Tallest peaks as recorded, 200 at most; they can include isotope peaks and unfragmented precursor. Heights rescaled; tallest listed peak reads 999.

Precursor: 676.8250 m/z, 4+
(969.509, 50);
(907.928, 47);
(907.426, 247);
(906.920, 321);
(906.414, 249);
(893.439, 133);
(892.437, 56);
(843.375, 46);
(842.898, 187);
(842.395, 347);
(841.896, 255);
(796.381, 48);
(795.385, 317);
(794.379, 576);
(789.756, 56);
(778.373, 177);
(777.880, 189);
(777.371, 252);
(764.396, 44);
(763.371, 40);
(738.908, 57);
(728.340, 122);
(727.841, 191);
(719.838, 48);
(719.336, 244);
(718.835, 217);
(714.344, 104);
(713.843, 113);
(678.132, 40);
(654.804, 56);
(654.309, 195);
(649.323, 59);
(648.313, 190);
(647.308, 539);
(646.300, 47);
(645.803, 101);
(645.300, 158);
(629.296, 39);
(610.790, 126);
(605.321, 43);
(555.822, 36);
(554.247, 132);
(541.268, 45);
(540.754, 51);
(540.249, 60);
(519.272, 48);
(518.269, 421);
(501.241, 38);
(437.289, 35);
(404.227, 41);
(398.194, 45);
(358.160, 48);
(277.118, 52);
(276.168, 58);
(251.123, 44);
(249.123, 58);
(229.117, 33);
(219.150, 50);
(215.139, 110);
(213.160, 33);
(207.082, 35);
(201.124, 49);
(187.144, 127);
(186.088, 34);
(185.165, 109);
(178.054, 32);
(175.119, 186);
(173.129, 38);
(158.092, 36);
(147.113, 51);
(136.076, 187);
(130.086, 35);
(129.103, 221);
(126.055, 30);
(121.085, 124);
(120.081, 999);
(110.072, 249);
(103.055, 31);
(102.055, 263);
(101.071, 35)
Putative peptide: TLLHDM(ox)DAGHLSFVEEVFENQTR
How sure: 0.99
Other candidates: none close
PTMs: oxidation on M6 | Molecular formula: C117H178N32O40S | Monoisotopic mass: 2703.2599 Da | Species: Homo sapiens | Neutral mass: 2703.271 Da
Annotation:
mz,ion
101.071,immonium Q
102.055,immonium E
110.072,immonium H
120.081,immonium F
121.085,immonium F+i
158.092,y1-NH3
173.129,int(LS-CO)
175.119,y1
187.144,a2
201.124,int(LS)
215.139,b2
229.117,int(VE)
249.123,int(FE-CO)
251.123,y4-NH3²⁺
276.168,y2
277.118,int(FE)
358.160,int(VEE)
404.227,y3
501.241,y4-NH3
518.269,y4
519.272,y4+i
554.247,b10²⁺
610.790,b11²⁺
629.296,y5-H2O
645.300,b12-H2O²⁺
645.803,b12-H2O²⁺+i
646.300,b12-H2O²⁺+2i
647.308,y5
648.313,y5+i
654.309,b12²⁺
718.835,b13-H2O²⁺
719.336,b13-H2O²⁺+i
719.838,b13-H2O²⁺+2i
727.841,b13²⁺
728.340,b13²⁺+i
777.371,b14²⁺
778.373,b7-CH4SO
794.379,y6
795.385,y6+i
796.381,y6+2i
841.896,b15²⁺
842.395,b15²⁺+i
842.898,b15²⁺+2i
893.439,y7
906.414,b16²⁺
906.920,b16²⁺+i
907.426,b16²⁺+2i
907.928,b16²⁺+3i

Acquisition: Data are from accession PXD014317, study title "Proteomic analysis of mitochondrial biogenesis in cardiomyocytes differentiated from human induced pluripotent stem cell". Species listed for the study: Homo sapiens and Mus musculus. The enzyme used for digestion was trypsin. These spectra were measured on Q Exactive.